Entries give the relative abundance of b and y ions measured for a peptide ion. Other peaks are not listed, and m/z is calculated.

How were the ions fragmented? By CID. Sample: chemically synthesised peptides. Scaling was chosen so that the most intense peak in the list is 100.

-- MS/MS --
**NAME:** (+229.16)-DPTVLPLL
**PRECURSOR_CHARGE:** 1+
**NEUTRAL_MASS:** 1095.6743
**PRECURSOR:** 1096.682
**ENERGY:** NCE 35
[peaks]
342.239 ; intensité 1 y_3
345.197 ; intensité 12 b_1
442.250 ; intensité 1 b_2
543.298 ; intensité 11 b_3
642.366 ; intensité 57 b_4
752.492 ; intensité 9 y_7
755.450 ; intensité 100 b_5
852.503 ; intensité 5 b_6
965.587 ; intensité 21 b_7

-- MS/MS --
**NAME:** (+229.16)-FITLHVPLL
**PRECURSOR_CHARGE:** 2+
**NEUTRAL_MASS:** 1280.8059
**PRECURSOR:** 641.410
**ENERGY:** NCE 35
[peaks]
245.186 ; intensité 3 y_2
342.239 ; intensité 55 y_3
421.260 ; intensité 45 b_5++
441.307 ; intensité 6 y_4
470.795 ; intensité 42 b_6++
519.321 ; intensité 9 b_7++
575.863 ; intensité 36 b_8++
578.366 ; intensité 1 y_5
591.370 ; intensité 2 b_3
704.454 ; intensité 17 b_4
841.513 ; intensité 27 b_5
940.582 ; intensité 100 b_6

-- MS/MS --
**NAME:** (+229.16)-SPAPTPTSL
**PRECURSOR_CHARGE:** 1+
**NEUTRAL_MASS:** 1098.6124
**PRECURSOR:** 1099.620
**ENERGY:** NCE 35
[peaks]
317.202 ; intensité 3 b_1
414.255 ; intensité 2 b_2
417.234 ; intensité 24 y_4
485.292 ; intensité 44 b_3
518.282 ; intensité 2 y_5
582.345 ; intensité 3 b_4
615.335 ; intensité 39 y_6
683.393 ; intensité 66 b_5
686.372 ; intensité 5 y_7
783.425 ; intensité 100 y_8
881.493 ; intensité 23 b_7
968.525 ; intensité 26 b_8

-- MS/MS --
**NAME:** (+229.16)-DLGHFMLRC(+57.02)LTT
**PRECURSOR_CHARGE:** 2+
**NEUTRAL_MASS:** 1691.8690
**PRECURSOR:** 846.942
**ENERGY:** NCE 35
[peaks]
345.197 ; intensité 50 b_1
458.281 ; intensité 33 b_2
465.739 ; intensité 8 b_6++
494.228 ; intensité 2 y_4
515.303 ; intensité 12 b_3
522.281 ; intensité 4 b_7++
589.794 ; intensité 2 y_9++
600.331 ; intensité 25 b_8++
650.329 ; intensité 11 y_5
652.362 ; intensité 21 b_4
674.847 ; intensité 6 y_11++
680.347 ; intensité 14 b_9++
736.889 ; intensité 49 b_10++
763.413 ; intensité 12 y_6
787.413 ; intensité 100 b_11++
799.430 ; intensité 16 b_5
894.454 ; intensité 14 y_7
930.471 ; intensité 13 b_6
1041.522 ; intensité 21 y_8
1043.555 ; intensité 11 b_7
1178.581 ; intensité 15 y_9
1199.656 ; intensité 2 b_8
1235.602 ; intensité 25 y_10
1348.686 ; intensité 39 y_11
1359.686 ; intensité 1 b_9
1472.770 ; intensité 2 b_10

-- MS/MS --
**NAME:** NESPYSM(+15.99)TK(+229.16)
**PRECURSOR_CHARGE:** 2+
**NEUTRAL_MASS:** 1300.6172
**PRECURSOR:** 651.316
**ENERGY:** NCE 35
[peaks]
244.093 ; intensité 11 b_2
331.125 ; intensité 7 b_3
376.276 ; intensité 9 y_1
428.178 ; intensité 1 b_4
437.731 ; intensité 2 y_5++
477.323 ; intensité 25 y_2
486.257 ; intensité 100 y_6++
529.773 ; intensité 82 y_7++
591.241 ; intensité 3 b_5
594.294 ; intensité 2 y_8++
624.359 ; intensité 11 y_3
678.273 ; intensité 2 b_6
711.391 ; intensité 16 y_4
825.308 ; intensité 4 b_7
874.454 ; intensité 4 y_5
926.356 ; intensité 2 b_8
971.507 ; intensité 39 y_6
1058.539 ; intensité 11 y_7

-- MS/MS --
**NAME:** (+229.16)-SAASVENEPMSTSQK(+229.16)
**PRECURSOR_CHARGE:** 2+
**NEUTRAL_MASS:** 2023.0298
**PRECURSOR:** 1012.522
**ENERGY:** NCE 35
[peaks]
317.202 ; intensité 12 b_1
376.276 ; intensité 34 y_1
388.239 ; intensité 37 b_2
459.276 ; intensité 56 b_3
504.334 ; intensité 23 y_2
546.308 ; intensité 72 b_4
591.366 ; intensité 43 y_3
625.816 ; intensité 2 y_9++
645.377 ; intensité 58 b_5
692.414 ; intensité 42 y_4
739.872 ; intensité 5 y_11++
774.419 ; intensité 100 b_6
779.446 ; intensité 76 y_5
783.388 ; intensité 3 y_12++
818.906 ; intensité 1 y_13++
854.425 ; intensité 3 y_14++
888.462 ; intensité 93 b_7
910.487 ; intensité 16 y_6
1007.539 ; intensité 2 y_7
1017.505 ; intensité 34 b_8
1114.558 ; intensité 8 b_9
1136.582 ; intensité 40 y_8
1245.598 ; intensité 26 b_10
1250.625 ; intensité 84 y_9
1332.630 ; intensité 12 b_11
1379.667 ; intensité 84 y_10
1433.678 ; intensité 5 b_12
1478.736 ; intensité 26 y_11
1520.710 ; intensité 5 b_13
1565.768 ; intensité 36 y_12
1636.805 ; intensité 18 y_13
1648.769 ; intensité 16 b_14
1707.842 ; intensité 13 y_14